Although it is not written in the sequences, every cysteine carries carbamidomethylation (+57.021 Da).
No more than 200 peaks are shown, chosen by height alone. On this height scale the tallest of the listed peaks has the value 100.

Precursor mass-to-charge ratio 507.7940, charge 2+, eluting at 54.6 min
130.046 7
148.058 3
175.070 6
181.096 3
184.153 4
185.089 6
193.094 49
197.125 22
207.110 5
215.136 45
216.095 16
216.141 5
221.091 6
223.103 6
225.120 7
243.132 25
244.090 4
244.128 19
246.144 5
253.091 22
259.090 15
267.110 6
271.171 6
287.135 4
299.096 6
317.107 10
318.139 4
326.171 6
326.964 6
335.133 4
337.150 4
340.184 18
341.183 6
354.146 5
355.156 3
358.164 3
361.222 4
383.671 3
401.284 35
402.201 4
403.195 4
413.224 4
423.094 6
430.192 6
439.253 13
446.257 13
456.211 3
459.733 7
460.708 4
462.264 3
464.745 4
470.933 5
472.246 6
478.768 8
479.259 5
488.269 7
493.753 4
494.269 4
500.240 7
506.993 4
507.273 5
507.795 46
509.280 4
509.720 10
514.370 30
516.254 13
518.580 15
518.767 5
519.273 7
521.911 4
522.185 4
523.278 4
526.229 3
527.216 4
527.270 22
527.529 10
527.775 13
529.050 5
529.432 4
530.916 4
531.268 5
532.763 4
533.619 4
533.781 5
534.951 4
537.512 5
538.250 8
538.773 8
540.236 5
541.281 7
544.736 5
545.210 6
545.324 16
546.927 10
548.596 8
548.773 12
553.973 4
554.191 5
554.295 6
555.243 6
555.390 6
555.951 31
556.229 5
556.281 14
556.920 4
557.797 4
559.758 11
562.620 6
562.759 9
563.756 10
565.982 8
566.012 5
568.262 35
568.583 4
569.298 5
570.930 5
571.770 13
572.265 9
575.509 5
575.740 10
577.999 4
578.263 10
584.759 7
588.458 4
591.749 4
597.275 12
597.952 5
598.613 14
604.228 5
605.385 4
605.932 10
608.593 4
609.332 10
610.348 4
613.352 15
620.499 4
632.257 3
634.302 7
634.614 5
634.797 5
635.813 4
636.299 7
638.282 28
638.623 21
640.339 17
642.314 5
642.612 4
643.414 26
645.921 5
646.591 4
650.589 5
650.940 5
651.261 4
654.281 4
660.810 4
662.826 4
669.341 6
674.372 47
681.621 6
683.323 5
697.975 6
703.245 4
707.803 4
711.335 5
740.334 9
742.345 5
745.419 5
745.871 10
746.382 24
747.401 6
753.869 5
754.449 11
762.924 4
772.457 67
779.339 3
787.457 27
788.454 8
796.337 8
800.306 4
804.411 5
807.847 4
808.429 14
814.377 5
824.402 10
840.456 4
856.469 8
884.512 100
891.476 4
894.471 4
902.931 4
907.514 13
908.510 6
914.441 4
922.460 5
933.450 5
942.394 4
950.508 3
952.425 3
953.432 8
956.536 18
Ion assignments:
401.28  y3
514.37  y4
643.41  y5
772.46  y6
243.13  b2
840.46  b7
271.17  y2-NH3
754.45  y6-H2O
225.12  b2-H2O
215.14  a2
507.80  precursor++
216.14  a2 iso1
Top candidate: EIEEIILR (95%)
Elemental formula: C45H79N11O15
Intensity explained: 16%
Bonds covered: 5 of 7
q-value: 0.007
Source protein: Uncharacterized protein (CPM_0599, A0A1N5TLR6)

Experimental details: Sample organism: Cuniculiplasma divulgatum. Sample conditions: strain: S5 (JCM 30642T); material: cells; medium: modified DSMZ medium 88. The proteins had been digested by trypsin.